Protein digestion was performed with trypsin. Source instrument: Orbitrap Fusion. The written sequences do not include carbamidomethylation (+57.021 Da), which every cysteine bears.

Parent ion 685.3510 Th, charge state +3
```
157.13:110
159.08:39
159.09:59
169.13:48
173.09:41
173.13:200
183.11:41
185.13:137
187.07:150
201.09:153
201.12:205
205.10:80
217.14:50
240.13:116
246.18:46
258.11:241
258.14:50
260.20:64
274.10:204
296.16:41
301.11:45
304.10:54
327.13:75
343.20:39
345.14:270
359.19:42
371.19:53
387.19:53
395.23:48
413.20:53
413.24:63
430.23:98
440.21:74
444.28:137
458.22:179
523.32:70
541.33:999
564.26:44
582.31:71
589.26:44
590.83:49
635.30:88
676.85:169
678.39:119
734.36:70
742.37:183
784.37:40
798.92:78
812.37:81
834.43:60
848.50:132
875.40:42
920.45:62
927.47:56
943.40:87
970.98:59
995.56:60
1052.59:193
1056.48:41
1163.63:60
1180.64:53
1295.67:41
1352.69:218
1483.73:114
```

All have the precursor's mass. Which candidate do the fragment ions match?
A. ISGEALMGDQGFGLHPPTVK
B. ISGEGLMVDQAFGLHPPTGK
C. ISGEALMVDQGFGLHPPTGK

Select A (ISGEALMGDQGFGLHPPTVK). In terms of matched b and y ions, the counts are 22 for A, 6 for B and 12 for C.

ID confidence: 99%
Fragment annotation:
* 157.13 = AL-CO internal
* 159.08 = GE-CO internal
* 173.09 = EA-CO internal
* 173.13 = a2
* 183.11 = b2-H2O
* 185.13 = AL internal
* 187.07 = GE internal
* 201.09 = EA internal
* 201.12 = b2
* 205.10 = GF internal
* 240.13 = b3-H2O
* 246.18 = y2
* 258.11 = GEA internal
* 258.14 = b3
* 274.10 = SGE internal
* 296.16 = PPT internal
* 301.11 = GDQ internal
* 304.10 = MGD internal
* 345.14 = SGEA internal
* 359.19 = a4
* 371.19 = GEAL internal
* 387.19 = b4
* 395.23 = PPTV internal
* 430.23 = a5
* 440.21 = b5-H2O
* 444.28 = y4
* 458.22 = b5
* 523.32 = y5-H2O
* 541.33 = y5
* 582.31 = y11-NH3^2
* 590.83 = y11^2
* 676.85 = y13^2
* 678.39 = y6
* 742.37 = y14^2
* 798.92 = y15^2
* 834.43 = y16^2
* 848.50 = y8
* 927.47 = y18^2
* 970.98 = y19^2
* 995.56 = y9
* 1052.59 = y10
* 1163.63 = y11-NH3
* 1180.64 = y11
* 1295.67 = y12
* 1352.69 = y13
* 1483.73 = y14